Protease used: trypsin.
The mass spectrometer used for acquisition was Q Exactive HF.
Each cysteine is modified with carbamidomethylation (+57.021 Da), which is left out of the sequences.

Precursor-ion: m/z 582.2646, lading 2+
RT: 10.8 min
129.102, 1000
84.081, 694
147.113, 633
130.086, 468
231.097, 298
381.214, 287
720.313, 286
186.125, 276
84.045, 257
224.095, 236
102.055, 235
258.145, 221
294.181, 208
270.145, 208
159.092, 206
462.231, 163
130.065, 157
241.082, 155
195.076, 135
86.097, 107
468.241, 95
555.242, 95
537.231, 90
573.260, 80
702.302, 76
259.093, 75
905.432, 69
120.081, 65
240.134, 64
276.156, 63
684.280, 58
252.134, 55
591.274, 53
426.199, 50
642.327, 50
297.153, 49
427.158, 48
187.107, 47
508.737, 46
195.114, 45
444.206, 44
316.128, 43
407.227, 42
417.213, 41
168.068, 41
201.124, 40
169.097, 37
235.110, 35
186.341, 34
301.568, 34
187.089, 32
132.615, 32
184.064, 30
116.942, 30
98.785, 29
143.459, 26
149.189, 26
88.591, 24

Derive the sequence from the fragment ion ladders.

The precursor is at m/z 582.2646, its charge is 2+, and its neutral mass is 1162.515 Da.

y series, reading in from the C-terminus, initial value water plus a proton (19.018):
y1 147.113: +128.095 = K
y2 276.156: +129.043 = E
y3 462.231: +186.075 = W
y4 591.274: +129.043 = E
y5 720.313: +129.039 = E
y7 905.432: +185.119 = possibly G + K (order not shown)
Subtract the last y ion from the whole peptide (MH+): 258.09 = maybe E + E

b-ion series, N-terminus onward, starting at 1.007 (a proton):
b2 259.093: +258.086 = maybe E + E
b4 444.206: +185.113 = possibly G + K (order not shown)
b5 573.260: +129.054 = E
b6 702.302: +129.042 = E
Taking water and the last b ion from MH+ leaves 443.21 = a stretch of undetermined residues

These singly charged ions give only part of the sequence: [gap 258.086][gap 185.113]EEWEK.

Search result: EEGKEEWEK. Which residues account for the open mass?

258.086 = EE (calculated 258.085)
185.113 = GK (calculated 185.116)
Total: 1162.514 Da calculated, 1162.515 Da from the precursor.

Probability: 99%
Ion assignments:
y1	147.113
y2	276.156
y3	462.231
y4	591.274
y5	720.313
y7	905.432
b2	259.093
b4	444.206
b5	573.260
b6	702.302
y1-H2O	129.102
y1-NH3	130.086
y2-H2O	258.145
y8-H2O^2	508.737
b2-H2O	241.082
b4-H2O	426.199
b5-H2O	555.242
b6-H2O	684.280
a1	102.055
a2	231.097
GK internal	186.125
EW internal	316.128
Imm-E-H2O	84.045
Imm-K-NH3	84.081
Imm-W	159.092